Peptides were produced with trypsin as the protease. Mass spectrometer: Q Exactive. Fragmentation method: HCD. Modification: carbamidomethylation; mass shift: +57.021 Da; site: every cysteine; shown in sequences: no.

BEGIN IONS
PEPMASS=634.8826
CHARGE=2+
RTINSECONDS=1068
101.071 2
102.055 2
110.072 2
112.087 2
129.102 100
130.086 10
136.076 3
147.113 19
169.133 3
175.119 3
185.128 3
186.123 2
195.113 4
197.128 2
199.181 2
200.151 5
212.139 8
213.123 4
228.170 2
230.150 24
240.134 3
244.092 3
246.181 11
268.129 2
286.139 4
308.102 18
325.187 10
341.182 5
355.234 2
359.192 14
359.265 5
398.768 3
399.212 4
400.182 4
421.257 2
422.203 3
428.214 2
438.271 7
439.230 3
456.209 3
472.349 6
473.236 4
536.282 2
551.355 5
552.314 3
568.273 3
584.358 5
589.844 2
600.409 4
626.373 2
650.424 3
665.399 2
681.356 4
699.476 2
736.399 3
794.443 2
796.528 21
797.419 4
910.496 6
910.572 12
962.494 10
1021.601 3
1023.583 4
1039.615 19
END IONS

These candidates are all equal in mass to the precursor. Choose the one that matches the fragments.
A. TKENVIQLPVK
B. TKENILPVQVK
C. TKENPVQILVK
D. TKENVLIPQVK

C, peptide TKENPVQILVK. A count of matched b and y ions gives 11 for A, 11 for B, 18 for C and 11 for D.

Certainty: high, 99%
Ions assigned:
147.113  y1+
246.181  y2+
359.265  y3+
472.349  y4+
600.409  y5+
699.476  y6+
796.528  y7+
398.768  y7++
910.572  y8+
1039.615  y9+
584.358  y10++
230.150  b2+
359.192  b3+
473.236  b4+
797.419  b7+
399.212  b7++
910.496  b8+
1023.583  b9+
129.102  y1-H2O+
130.086  y1-NH3+
228.170  y2-H2O+
1021.601  y9-H2O+
212.139  b2-H2O+
213.123  b2-NH3+
341.182  b3-H2O+
456.209  b4-NH3+
626.373  precursor-NH3++
169.133  internal-PV-CO
197.128  internal-PV
244.092  internal-EN
325.187  internal-PVQ
355.234  internal-QIL
438.271  internal-PVQI
439.230  internal-NPVQ
551.355  internal-PVQIL
650.424  internal-PVQILV
101.071  imm. Q
102.055  imm. E